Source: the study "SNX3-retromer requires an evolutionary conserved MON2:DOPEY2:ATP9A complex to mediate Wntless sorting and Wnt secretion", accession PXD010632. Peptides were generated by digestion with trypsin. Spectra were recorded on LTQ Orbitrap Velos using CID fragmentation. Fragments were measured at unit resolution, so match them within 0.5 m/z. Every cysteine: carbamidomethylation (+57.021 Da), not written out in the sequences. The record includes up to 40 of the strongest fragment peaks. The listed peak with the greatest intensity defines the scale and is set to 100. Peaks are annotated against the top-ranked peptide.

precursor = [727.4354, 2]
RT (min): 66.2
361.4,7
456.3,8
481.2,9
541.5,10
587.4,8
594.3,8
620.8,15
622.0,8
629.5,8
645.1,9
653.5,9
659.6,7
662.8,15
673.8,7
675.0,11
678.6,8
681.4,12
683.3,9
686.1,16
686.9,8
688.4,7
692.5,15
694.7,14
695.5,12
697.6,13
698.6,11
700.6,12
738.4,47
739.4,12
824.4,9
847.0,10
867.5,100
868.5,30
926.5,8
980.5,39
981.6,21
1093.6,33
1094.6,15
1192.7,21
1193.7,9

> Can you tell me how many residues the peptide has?
Residue count: 13.

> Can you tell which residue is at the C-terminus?
Arginine (R)

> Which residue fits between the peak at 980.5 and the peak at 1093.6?
Observed difference: 113.1. Matching residue: leucine or isoleucine (L/I). Residue mass: 113.1.

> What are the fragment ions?
481.2 = y4 | 594.3 = y5 | 681.4 = y6 | 738.4 = y7 | 867.5 = y8 | 980.5 = y9 | 1093.6 = y10 | 1192.7 = y11 | 361.4 = b3 | 587.4 = b5 | 456.3 = b4-H2O | 688.4 = a6 | 739.4 = y7 iso1 | 868.5 = y8 iso1 | 981.6 = y9 iso1 | 1094.6 = y10 iso1 | 1193.7 = y11 iso1

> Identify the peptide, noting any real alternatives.
EK[Label:2H(4)]VLIEGSINSVR[Label:13C(6)]
Confidence: very high

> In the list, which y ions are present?
y4, y5, y6, y7, y8, y9, y10 and y11.